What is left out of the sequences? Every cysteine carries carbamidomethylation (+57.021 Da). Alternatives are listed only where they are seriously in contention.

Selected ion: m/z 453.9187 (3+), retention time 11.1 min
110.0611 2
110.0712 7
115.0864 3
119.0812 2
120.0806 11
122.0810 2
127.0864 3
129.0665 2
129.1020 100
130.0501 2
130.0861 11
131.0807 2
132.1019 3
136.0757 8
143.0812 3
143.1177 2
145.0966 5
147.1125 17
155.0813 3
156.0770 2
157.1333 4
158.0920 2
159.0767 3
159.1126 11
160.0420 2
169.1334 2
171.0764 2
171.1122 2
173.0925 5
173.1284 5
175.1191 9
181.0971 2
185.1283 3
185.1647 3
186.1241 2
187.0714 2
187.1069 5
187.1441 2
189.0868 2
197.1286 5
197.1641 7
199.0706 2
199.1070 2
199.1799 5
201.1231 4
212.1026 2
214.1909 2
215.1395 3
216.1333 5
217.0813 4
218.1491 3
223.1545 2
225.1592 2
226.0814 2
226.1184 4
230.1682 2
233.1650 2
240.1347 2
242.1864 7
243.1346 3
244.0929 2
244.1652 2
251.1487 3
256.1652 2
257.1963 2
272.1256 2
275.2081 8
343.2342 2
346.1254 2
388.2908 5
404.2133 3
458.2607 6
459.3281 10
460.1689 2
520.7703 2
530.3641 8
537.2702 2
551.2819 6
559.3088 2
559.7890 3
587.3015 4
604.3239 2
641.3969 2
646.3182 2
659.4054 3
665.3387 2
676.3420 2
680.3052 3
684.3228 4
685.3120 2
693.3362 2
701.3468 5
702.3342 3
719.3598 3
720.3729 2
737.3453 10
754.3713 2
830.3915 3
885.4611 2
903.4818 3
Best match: KITDENEAALKK
Confidence: 99%
Modifications: none
Theoretical neutral mass: 1358.7405 Da
Precursor mass error: -4.6 ppm
Bonds covered: 10 of 11
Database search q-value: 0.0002
Measured neutral mass: 1358.734 Da
Order taken from the database: K1-I2
Annotated peaks: y1-H2O (129.10); y1-NH3 (130.09); y1 (147.11); a2 (214.19); b2-NH3 (225.16); y4++ (230.17); b2 (242.19); int. AAL (256.17); y2-H2O (257.20); int. EAA (272.13); y2 (275.21); b3 (343.23); int. TDE (346.13); y3 (388.29); b4 (458.26); y4 (459.33); int. TDEN (460.17); y5 (530.36); y10-NH3++ (551.28); a5 (559.31); y10++ (559.79); b5 (587.30); y6-H2O (641.40); y6 (659.41); b6-NH3 (684.32); b6 (701.35); b7 (830.39); y8-NH3 (885.46)

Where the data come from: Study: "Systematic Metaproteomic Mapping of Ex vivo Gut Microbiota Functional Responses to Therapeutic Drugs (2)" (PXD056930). Sample conditions: organism: human gut metagenome; material: feces (ex vivo cultured gut microbiota). Enzyme: trypsin. Acquisition: HCD on Orbitrap Exploris 480.